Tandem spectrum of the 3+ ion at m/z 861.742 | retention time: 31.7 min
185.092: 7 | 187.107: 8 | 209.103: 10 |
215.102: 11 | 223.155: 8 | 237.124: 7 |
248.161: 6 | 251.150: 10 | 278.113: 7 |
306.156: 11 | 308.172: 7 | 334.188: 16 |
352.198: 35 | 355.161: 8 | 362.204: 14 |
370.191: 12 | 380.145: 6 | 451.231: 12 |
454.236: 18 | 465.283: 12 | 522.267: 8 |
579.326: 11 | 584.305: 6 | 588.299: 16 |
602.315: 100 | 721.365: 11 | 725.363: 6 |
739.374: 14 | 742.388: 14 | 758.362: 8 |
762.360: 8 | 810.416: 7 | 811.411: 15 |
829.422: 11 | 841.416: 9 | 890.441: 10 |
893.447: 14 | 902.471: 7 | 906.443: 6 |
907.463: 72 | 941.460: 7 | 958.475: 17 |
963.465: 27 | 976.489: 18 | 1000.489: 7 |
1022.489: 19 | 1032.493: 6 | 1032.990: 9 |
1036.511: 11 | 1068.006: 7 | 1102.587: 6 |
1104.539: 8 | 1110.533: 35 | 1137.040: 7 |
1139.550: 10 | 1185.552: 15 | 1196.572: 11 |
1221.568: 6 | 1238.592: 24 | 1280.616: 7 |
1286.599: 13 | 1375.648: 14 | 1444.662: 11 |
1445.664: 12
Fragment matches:
- y2+, 248.16
- y3+, 362.20
- y5+, 602.32
- y6+, 739.37
- y6++, 370.19
- y7+, 810.42
- y8+, 907.46
- y8++, 454.24
- y9+, 1022.49
- y10+, 1185.55
- y11+, 1286.60
- y13+, 1444.66
- b3+, 352.20
- b4+, 465.28
- b5+, 579.33
- b6+, 742.39
- b7+, 829.42
- b8+, 976.49
- b9+, 1139.55
- b10+, 1196.57
- y5-H2O+, 584.31
- y6-H2O+, 721.37
- y8-NH3+, 890.44
- b3-H2O+, 334.19
- b6-NH3+, 725.36
- b7-H2O+, 811.41
- b8-H2O+, 958.48
- internal-AH, 209.10
- internal-HL-CO, 223.16
- internal-HL, 251.15
- internal-NY, 278.11
- internal-PAH, 306.16
- internal-PE[+14.0157]N, 355.16
- internal-TYD, 380.15
- y13+ isotope, 1445.66
Best candidate: LTHLNYSFYGTTYDPAHPE[+14.0157]NTK
Match confidence: highly likely, 85%
Elemental formula: C118H167N29O37
Calculated mass: 2582.2078 Da
Cleavages seen: 17 of 21
Protein: Chitinase ChiA (chiA, A5FB63)
Protein's organism: Flavobacterium johnsoniae
Neutral mass: 2582.204 Da
Order taken from the database: L1-H3, P18-E19, T21-K22

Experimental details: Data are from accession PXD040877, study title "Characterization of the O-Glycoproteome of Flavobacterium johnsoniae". Biological source: Flavobacterium johnsoniae UW101. Recorded for this sample: strain: UW101; extract: SDS-PAGE gel bands, trypsin digest. The peptides come from proteins digested with trypsin. Mass spectrometer: Orbitrap Fusion Lumos.